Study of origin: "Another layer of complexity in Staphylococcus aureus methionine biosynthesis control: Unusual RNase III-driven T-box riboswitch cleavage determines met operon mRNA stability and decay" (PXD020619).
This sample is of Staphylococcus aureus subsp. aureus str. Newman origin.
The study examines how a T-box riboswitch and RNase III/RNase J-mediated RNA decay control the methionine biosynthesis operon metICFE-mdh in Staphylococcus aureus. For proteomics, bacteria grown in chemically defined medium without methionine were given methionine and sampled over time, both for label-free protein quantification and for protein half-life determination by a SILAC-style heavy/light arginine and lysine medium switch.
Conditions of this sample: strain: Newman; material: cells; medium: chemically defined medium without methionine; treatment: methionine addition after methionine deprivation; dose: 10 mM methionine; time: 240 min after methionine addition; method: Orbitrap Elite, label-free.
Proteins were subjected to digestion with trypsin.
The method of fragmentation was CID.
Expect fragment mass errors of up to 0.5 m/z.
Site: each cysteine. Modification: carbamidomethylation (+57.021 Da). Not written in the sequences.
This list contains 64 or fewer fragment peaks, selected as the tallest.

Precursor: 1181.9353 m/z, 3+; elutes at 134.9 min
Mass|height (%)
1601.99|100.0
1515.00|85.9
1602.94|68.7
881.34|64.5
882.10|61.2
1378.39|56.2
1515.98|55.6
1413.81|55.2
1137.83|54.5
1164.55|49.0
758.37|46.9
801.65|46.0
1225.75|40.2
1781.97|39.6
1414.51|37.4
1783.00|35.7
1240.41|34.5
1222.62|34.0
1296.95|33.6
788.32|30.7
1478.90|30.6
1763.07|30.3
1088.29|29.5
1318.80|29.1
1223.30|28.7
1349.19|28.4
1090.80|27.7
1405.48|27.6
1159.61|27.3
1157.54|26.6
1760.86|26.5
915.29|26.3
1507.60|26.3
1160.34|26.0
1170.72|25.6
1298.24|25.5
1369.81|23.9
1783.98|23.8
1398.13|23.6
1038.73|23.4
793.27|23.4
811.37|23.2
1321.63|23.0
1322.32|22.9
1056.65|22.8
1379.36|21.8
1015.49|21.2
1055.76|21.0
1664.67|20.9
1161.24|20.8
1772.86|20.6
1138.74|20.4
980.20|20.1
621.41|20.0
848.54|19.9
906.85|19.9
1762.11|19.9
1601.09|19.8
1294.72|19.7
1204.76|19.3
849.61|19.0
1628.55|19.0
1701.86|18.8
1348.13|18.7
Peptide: Q[Deamidated]VDPNKFLIGIGQTEMAVSPVNQDIVSMGANAAK - 30% / QVDPNKFLIGIGQTEMAVSPVN[Deamidated]QDIVSMGANAAK - 20% / QVDPN[Deamidated]KFLIGIGQTEMAVSPVNQDIVSMGANAAK - 15% / QVDPNKFLIGIGQ[Deamidated]TEMAVSPVNQDIVSMGANAAK - 5%
Measured neutral mass: 3542.784 Da
Interpreted peaks, assuming the first: 758.37 y15 2+ | 801.65 y16 2+ | 848.54 y9 | 1015.49 b19 2+ | 1038.73 b9-H2O | 1056.65 b9 | 1159.61 y23 2+ | 1170.72 b22 2+ | 1204.76 y12 | 1225.75 b23-H2O 2+ | 1318.80 y13 | 1507.60 b28 2+ | 1515.00 y15 | 1515.98 y15 iso1 | 1601.09 y31 2+ | 1601.99 y16 | 1602.94 y16 iso1 | 1628.55 b31 2+ | 1772.86 b16